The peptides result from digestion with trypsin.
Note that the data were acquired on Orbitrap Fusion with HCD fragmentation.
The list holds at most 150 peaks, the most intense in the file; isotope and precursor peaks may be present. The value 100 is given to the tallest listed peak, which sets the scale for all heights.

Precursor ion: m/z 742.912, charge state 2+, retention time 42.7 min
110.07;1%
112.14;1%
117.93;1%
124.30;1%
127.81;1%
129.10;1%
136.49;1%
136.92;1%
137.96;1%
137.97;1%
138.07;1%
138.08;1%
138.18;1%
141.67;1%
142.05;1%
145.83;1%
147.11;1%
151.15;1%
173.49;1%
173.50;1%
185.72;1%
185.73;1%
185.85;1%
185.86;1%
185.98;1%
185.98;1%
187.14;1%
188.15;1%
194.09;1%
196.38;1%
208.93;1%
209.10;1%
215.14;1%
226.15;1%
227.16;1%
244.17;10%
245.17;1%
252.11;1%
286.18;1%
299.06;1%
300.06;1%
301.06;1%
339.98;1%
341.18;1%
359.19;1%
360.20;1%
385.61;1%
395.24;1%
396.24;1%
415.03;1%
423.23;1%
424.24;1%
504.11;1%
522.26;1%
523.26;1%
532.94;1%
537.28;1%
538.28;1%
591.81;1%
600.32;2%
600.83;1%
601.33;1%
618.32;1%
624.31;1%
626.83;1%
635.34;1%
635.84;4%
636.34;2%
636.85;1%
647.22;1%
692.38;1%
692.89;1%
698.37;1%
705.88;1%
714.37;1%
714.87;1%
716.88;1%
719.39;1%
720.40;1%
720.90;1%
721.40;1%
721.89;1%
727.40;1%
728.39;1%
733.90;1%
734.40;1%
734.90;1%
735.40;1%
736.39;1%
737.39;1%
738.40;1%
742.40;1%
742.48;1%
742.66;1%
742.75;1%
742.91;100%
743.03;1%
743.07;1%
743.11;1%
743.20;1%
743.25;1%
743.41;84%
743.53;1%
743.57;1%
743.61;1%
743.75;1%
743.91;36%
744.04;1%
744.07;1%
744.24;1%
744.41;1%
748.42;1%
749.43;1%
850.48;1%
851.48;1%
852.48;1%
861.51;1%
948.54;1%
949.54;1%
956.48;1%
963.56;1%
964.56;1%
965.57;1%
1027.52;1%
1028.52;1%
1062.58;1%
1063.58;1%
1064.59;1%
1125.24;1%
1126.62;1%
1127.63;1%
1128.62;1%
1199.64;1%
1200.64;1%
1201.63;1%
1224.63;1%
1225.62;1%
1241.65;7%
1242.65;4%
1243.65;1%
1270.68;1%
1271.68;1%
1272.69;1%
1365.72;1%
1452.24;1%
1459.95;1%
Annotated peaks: 147.11 y1 | 244.17 y2 | 359.19 y3 | 522.26 y4 | 635.34 y5 | 748.42 y6 | 861.51 y7 | 948.54 y8 | 1062.58 y9 | 1199.64 y10 | 600.32 y10(2+) | 1270.68 y11 | 635.84 y11(2+) | 692.38 y12(2+) | 215.14 b2 | 286.18 b3 | 423.23 b4 | 537.28 b5 | 624.31 b6 | 737.39 b7 | 850.48 b8 | 963.56 b9 | 1126.62 b10 | 1241.65 b11 | 129.10 y1-H2O | 226.15 y2-H2O | 341.18 y3-H2O | 618.32 y5-NH3 | 591.81 y10-NH3(2+) | 626.83 y11-H2O(2+) | 719.39 b7-H2O | 1224.63 b11-NH3 | 187.14 a2 | 395.24 a4 | 733.90 precursor-H2O(2+) | 734.40 precursor-NH3(2+) | 742.91 precursor(2+) | 209.10 int(AH) | 252.11 int(HN) | 110.07 Imm-H | 188.15 a2 isotope | 227.16 y2-H2O isotope | 245.17 y2 isotope | 360.20 y3 isotope | 424.24 b4 isotope | 523.26 y4 isotope | 538.28 b5 isotope | 600.83 y10(2+) isotope | 601.33 y10(2+) 2nd isotope | 636.34 y11(2+) isotope | 636.85 y11(2+) 2nd isotope | 692.89 y12(2+) isotope | 734.90 precursor-NH3(2+) isotope | 735.40 precursor-NH3(2+) 2nd isotope | 738.40 b7 isotope | 749.43 y6 isotope | 851.48 b8 isotope | 852.48 b8 2nd isotope | 949.54 y8 isotope | 964.56 b9 isotope | 965.57 b9 2nd isotope | 1063.58 y9 isotope | 1064.59 y9 2nd isotope | 1127.63 b10 isotope | 1128.62 b10 2nd isotope | 1200.64 y10 isotope | 1225.62 b11-NH3 isotope | 1242.65 b11 isotope | 1243.65 b11 2nd isotope | 1271.68 y11 isotope | 1272.69 y11 2nd isotope
Best candidate: TIAHNSLLIYDPK, 0.99
Elemental formula: C68H109N17O20; Calculated monoisotopic mass: 1483.8035 Da; Matched intensity: 54%; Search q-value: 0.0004; Neutral mass: 1483.809 Da